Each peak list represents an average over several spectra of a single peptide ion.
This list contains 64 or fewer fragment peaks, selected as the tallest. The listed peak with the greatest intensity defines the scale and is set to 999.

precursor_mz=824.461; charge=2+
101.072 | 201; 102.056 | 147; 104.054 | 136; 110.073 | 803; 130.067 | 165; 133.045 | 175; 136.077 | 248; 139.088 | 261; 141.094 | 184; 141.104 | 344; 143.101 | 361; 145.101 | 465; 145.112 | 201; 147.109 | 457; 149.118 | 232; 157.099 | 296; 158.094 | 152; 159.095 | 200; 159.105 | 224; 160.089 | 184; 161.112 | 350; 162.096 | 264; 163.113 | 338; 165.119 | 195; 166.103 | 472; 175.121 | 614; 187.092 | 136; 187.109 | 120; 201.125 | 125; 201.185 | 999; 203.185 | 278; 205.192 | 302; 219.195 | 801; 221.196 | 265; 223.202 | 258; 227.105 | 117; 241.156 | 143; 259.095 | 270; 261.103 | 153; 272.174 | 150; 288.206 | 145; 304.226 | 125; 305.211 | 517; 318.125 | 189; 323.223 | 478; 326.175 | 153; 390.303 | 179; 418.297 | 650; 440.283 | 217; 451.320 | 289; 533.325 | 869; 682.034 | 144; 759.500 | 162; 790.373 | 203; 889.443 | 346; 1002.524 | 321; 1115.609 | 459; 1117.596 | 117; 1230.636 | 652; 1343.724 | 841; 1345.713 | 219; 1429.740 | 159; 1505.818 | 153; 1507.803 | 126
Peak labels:
ion	m/z
imm. C(cam)	133.05
y1-NH3	158.09
y1	175.12
intact tag	305.21
y2-NH3	318.13
a1	390.30
b1	418.30
b2	533.33
b4	759.50
y7	790.37
y8	889.44
y9	1002.52
y10	1115.61
y11	1230.64
Candidates:
  [iTRAQ8plex]-IDILVNNAGVC[Carbamidomethyl]R (confidence 99%)
PTMs: an iTRAQ 8-plex tag on the N-terminus and carbamidomethylation on C11
Molecular formula: C63[13C]7H122N21[15N]O21S
Theoretical neutral mass: 1646.9081 Da
Explained intensity: 28%
Protein: Oxidoreductase UcpA (ucpA, P37440)
Residues: 83-94
Protein's organism: Escherichia coli
Order taken from the database: N6-C11

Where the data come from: The sample under study is from Escherichia coli. Spectra were acquired by HCD fragmentation.